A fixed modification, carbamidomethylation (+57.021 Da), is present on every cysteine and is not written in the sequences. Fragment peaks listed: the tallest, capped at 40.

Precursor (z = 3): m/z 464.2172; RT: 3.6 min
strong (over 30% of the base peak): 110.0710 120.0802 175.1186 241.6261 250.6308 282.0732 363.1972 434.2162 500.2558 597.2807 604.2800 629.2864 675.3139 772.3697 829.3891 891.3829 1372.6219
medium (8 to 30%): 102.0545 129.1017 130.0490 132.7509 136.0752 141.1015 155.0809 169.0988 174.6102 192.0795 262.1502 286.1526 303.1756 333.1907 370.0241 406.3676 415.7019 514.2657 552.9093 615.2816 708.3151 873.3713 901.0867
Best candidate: ERVEDFDHTSR
Match confidence: confident
Modifications: none | Share of listed intensity explained: 43% | Observed mass: 1389.630 Da | Residues the ladder does not order: E1-R2, V3-E4
Peak labels: 629.2864 [b(5)]; 110.0710 [Imm-H]; 363.1972 [y(3)]; 120.0802 [Imm-F]; 891.3829 [b(7)]; 250.6308 [y(4)^2]; 175.1186 [y(1)]; 241.6261 [y(4)-18^2]; 500.2558 [y(4)]; 262.1502 [y(2)]; 615.2816 [y(5)]; 873.3713 [b(7)-18]; 514.2657 [b(4)]; 286.1526 [b(2)]; 102.0545 [a(1)]

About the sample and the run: Deep-scale proteomes of cell line models used in SARS-CoV-2 research (Calu-3, Caco-2, ACE2-transfected A549, Vero E6) and proteome changes upon viral infection of Vero E6 cells, reanalysed here. Enzyme used for proteolysis: trypsin. The measurements were made on Orbitrap Fusion Lumos.